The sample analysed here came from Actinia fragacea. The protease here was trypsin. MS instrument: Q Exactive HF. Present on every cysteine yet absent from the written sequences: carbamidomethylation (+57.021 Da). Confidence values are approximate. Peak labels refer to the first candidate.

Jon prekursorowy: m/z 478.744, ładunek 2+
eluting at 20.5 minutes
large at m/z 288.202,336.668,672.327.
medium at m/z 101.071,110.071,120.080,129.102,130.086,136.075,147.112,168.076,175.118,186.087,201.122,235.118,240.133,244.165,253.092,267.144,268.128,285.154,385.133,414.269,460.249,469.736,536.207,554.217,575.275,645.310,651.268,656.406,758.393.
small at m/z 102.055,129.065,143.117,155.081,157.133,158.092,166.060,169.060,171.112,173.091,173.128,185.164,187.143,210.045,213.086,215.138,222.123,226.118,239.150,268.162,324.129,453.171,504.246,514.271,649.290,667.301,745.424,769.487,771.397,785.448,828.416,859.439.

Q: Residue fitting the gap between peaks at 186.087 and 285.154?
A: The gap equals 99.067 and corresponds to valine (V), which has a residue mass of 99.068.

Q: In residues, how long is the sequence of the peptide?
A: Its length is 9 residues.

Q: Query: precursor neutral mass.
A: The m/z less the proton mass (1.00728), all multiplied by 2, is 955.473 Da.

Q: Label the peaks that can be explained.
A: 175.12 (y1), 288.20 (y2), 460.25 (y4), 575.28 (y5), 672.33 (y6), 336.67 (y6(2+)), 771.40 (y7), 828.42 (y8), 186.09 (b2), 285.15 (b3), 168.08 (b2-H2O), 169.06 (b2-NH3), 267.14 (b3-H2O), 268.13 (b3-NH3), 651.27 (b7-H2O), 101.07 (a1), 158.09 (a2), 469.74 (p-H2O(2+)), 213.09 (internal PD), 385.13 (internal PDGD)

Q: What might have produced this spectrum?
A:
#1 QGVPDGDLR | 99%